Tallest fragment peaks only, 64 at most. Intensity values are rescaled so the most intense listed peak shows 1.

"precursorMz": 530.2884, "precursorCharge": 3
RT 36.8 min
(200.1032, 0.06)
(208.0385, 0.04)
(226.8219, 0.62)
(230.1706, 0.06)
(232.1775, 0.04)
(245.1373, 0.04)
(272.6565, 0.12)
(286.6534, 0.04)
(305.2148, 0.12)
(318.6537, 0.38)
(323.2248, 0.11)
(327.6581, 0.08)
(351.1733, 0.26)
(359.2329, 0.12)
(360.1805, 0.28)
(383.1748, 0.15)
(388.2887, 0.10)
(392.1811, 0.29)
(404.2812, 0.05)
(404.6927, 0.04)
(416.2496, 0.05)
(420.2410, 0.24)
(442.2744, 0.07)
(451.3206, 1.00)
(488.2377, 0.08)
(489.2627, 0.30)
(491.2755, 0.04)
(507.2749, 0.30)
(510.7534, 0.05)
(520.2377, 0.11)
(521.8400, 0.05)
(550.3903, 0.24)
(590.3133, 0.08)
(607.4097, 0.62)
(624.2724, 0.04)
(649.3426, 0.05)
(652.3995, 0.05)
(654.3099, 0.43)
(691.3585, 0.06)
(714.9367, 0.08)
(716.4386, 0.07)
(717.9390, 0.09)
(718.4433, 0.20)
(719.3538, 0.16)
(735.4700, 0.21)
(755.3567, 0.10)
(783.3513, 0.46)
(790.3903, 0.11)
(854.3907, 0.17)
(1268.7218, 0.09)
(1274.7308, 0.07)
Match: [+304.2071]-DSM[+15.9949]EAQGVK[+304.2071]
Confidence in the match: 99%
Modified residues: a TMTpro tag on the N-terminus, oxidation on M3 and a TMTpro tag on K9
Calculated mass: 1587.8424 Da
Bonds covered: 8 of 8
Precursor neutral mass: 1587.843 Da
Marked peaks:
451.3206 y1
607.4097 y3
783.3513 b4
654.3099 b3
507.2749 b2
489.2627 b2-H2O
420.2410 b1
550.3903 y2
735.4700 y4
718.4433 y4-NH3
854.3907 b5
719.3538 b4-CH4SO
305.2148 intact tag
790.3903 b5-CH4SO
755.3567 a4
590.3133 b3-CH4SO
200.1032 int(AQ)

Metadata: Enzyme: trypsin. What were the spectra measured on? Orbitrap Fusion Lumos.